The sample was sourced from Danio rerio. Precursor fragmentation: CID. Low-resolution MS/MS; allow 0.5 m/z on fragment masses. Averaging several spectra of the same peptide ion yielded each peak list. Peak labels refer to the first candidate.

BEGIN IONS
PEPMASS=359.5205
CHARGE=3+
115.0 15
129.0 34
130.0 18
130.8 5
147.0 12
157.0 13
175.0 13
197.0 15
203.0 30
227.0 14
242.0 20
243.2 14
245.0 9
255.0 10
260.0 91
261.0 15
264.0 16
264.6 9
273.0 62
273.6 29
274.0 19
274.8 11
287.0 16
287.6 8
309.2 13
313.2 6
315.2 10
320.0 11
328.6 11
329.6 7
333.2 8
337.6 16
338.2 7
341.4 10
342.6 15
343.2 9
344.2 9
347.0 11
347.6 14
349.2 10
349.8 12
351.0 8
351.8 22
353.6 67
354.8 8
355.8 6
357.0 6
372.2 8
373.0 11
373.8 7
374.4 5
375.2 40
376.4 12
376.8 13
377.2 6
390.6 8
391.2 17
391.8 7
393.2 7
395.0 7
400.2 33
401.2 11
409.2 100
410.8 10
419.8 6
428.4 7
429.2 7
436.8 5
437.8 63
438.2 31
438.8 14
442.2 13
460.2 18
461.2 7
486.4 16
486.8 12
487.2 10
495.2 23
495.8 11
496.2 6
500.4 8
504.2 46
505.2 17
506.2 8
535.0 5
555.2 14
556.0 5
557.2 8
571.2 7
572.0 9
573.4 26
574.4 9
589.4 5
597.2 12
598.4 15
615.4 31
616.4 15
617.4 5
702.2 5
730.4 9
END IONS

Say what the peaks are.
y1+	147.0
y2+	260.0
y3+	375.2
y4+	504.2
y5++	309.2
y7++	437.8
y8++	495.2
b2+	203.0
b4+	460.2
b6+	702.2
b6++	351.8
b7++	409.2
y1-H2O+	129.0
b3-H2O+	313.2
b4-H2O+	442.2
b7-H2O++	400.2
a2+	175.0
precursor-H2O+++	353.6
y3+ isotope	376.4
b4+ isotope	461.2
y4+ isotope	505.2

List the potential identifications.
1) SDKEIEDLK (99%)